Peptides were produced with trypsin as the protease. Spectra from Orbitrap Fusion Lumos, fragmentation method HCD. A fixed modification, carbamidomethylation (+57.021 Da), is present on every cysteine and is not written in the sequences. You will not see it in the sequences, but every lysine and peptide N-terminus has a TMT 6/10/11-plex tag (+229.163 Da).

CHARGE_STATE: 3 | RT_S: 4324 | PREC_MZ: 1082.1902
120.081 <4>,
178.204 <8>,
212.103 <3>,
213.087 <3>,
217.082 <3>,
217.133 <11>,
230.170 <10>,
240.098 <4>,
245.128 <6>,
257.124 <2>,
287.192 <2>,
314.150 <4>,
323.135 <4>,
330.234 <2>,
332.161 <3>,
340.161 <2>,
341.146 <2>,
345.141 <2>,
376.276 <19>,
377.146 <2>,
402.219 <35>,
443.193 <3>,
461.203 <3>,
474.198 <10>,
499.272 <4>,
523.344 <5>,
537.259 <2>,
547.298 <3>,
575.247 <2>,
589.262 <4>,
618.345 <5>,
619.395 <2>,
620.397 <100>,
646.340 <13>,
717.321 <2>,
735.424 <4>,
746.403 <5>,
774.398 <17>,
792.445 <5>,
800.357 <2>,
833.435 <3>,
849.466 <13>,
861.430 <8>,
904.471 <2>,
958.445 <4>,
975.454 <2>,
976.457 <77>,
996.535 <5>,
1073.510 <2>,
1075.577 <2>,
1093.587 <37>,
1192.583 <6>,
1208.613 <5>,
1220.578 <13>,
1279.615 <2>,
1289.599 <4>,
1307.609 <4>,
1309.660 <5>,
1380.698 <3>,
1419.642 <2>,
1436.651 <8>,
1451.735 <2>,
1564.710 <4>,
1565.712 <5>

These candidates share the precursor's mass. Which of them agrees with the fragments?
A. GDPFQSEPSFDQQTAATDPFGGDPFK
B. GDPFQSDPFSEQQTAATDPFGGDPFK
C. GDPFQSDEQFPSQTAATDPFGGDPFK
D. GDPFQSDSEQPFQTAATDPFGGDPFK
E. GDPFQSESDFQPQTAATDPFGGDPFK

B. Matched ions (b and y): 22 for A, 25 for B, 22 for C, 22 for D and 21 for E.

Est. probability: 99%
Marked peaks: 120.08 [F immonium], 213.09 [internal-DP], 217.08 [internal-SE], 217.13 [internal-PF-CO], 230.17 [tag ion], 245.13 [internal-PF], 257.12 [internal-QQ], 287.19 [b1], 314.15 [internal-PFS-H2O], 332.16 [internal-PFS], 345.14 [internal-SEQ], 376.28 [y1], 377.15 [internal-FGGD], 402.22 [b2], 461.20 [internal-PFSE], 474.20 [internal-PFGGD], 499.27 [b3], 523.34 [y2], 547.30 [y8++], 575.25 [internal-PFQSD], 589.26 [internal-PFSEQ], 618.35 [a4], 620.40 [y3], 646.34 [b4], 717.32 [internal-PFSEQQ], 735.42 [y4], 746.40 [a5], 774.40 [b5], 792.45 [y5], 833.44 [a6], 849.47 [y6], 861.43 [b6], 958.45 [b7-H2O], 976.46 [b7], 996.54 [y7], 1073.51 [b8], 1075.58 [y8-H2O], 1093.59 [y8], 1192.58 [a9], 1208.61 [y9], 1220.58 [b9], 1279.62 [a10], 1289.60 [b10-H2O], 1307.61 [b10], 1309.66 [y10], 1380.70 [y11], 1436.65 [b11], 1451.74 [y12], 1564.71 [b12], 1565.71 [b12 isotope]